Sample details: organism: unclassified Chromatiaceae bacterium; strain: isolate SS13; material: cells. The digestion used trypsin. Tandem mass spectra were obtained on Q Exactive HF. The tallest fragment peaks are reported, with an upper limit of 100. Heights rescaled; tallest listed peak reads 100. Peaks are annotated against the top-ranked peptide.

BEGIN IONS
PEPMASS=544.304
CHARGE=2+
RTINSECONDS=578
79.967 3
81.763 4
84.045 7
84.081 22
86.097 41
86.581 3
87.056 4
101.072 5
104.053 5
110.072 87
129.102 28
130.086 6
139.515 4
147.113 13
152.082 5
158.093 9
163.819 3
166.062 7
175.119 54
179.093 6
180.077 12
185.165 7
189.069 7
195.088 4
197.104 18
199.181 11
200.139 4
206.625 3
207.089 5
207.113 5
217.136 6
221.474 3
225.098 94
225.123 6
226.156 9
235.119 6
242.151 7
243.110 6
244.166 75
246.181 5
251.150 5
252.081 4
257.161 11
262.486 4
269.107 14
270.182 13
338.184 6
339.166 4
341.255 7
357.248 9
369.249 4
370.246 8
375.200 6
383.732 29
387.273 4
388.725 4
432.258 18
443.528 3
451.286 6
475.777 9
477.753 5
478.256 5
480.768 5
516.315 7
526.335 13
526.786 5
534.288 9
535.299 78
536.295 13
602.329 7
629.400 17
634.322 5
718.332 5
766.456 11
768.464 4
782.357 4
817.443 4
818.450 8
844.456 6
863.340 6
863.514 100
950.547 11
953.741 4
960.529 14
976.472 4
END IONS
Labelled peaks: 863.514 = y7 | 225.098 = b2 | 110.072 = imm(H) | 535.299 = parent-H2O++ | 175.119 = y1 | 86.097 = imm(L/I) | 383.732 = y6++ | 432.258 = y7++ | 197.104 = a2 | 629.400 = y5 | 766.456 = y6 | 950.547 = y8 | 475.777 = y8++ | 158.093 = y1-NH3 | 370.246 = y3-NH3 | 516.315 = y4 | 84.045 = imm(E-H2O) | 235.119 = internal PH | 207.089 = b2-H2O | 251.150 = internal HL | 387.273 = y3
Ranked matches:
#1 HSPHLEVLR (99%)
Chemical formula: C48H78N16O13
Intensity explained: 55%